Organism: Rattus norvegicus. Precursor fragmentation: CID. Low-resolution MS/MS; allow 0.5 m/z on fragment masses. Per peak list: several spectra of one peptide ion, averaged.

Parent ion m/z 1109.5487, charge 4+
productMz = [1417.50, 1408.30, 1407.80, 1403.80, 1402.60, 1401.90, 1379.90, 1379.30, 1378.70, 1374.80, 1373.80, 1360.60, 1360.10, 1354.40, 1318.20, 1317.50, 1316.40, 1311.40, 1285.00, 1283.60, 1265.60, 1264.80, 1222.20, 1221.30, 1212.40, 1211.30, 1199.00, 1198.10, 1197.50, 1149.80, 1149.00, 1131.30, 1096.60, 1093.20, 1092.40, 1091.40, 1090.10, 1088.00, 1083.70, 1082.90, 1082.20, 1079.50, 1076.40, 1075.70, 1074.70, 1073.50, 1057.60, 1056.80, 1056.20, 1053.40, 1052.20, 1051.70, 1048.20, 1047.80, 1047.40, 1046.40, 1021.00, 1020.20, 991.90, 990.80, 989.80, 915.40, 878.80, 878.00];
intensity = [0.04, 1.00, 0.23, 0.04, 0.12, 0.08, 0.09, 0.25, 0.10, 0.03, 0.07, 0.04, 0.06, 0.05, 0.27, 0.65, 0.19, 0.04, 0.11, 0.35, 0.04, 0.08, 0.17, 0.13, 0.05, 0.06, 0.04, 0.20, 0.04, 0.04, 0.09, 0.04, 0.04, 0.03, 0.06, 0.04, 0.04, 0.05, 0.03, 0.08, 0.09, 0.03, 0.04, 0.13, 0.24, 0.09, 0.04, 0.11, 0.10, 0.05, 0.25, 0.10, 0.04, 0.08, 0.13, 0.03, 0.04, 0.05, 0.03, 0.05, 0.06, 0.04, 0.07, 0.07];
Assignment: TLSGQTGEAFVTSVSHSDPLC[+57.0215]IGLNC[+57.0215]ALGAAEMRPFIETIGK, 0.90
Formula: C191H308N52O63S3; Calculated monoisotopic mass: 4434.1658 Da; Share of listed intensity explained: 21%; Bonds covered: 8 of 41; Protein: Methionine synthase (Mtr, Q9Z2Q4); Organism: Rattus norvegicus; Residues whose order the peaks leave open: T1-L2, S3-T6, G7-V11, S13-V14, S15-D18, P19-L20, C21-A27, L28-K42
Identified fragments:
mz,ion
1073.50,b11-H2O
1074.70,y20^2+ or b11-NH3
1082.20,y30^3+
1091.40,b11
1211.30,y22^2+
1283.60,y36^3+
1316.40,y24^2+
1378.70,b14
1402.60,b27^2+
1407.80,y40^3+